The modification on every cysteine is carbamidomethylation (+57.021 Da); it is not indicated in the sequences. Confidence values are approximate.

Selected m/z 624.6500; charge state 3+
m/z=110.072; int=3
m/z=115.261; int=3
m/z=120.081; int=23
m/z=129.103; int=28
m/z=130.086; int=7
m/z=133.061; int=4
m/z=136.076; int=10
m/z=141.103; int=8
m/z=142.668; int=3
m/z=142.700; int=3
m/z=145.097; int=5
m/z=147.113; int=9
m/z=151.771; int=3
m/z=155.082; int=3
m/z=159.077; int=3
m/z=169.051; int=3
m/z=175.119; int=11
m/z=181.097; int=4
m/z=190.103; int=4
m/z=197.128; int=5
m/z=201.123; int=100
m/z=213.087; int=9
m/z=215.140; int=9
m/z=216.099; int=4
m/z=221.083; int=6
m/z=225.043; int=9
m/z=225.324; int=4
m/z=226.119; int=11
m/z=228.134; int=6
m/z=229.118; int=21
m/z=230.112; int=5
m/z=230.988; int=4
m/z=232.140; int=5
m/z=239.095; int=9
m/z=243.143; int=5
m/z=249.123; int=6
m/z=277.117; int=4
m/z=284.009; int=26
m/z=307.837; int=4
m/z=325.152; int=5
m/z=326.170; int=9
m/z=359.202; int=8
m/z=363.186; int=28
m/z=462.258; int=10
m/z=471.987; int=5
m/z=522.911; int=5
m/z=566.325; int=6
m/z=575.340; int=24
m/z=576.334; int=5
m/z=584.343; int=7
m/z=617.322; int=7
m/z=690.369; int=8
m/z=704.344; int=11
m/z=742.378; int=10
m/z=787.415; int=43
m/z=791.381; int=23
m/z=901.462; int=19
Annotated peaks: [(147.113, "y1"), (363.186, "y3"), (462.258, "y4"), (575.340, "y5"), (690.369, "y6"), (787.415, "y7"), (901.462, "y8"), (229.118, "b2"), (584.343, "b5"), (129.103, "y1-18"), (130.086, "y1-17"), (325.152, "b3-18"), (566.325, "b5-18"), (201.123, "a2"), (213.087, "int PD"), (228.134, "int IN"), (243.143, "int NK"), (326.170, "int PDI")]
Peptide: DINKLEEQNPDIVSEK at M+1, 0.85; or something else, 0.15
Modified residues: none
Formula: C79H131N21O31
Calculated mass: 1869.9320 Da
Share of listed intensity explained: 55%
Bonds covered: 9 of 15
Organism: Homo sapiens
Observed mass: 1870.928 Da (M+1 peak)
Residues whose order the peaks leave open: D1-I2, N3-L5, E6-Q8, S14-E15

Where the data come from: Origin (species): Homo sapiens. Digestion enzyme: trypsin. The peptide ions were fragmented by HCD.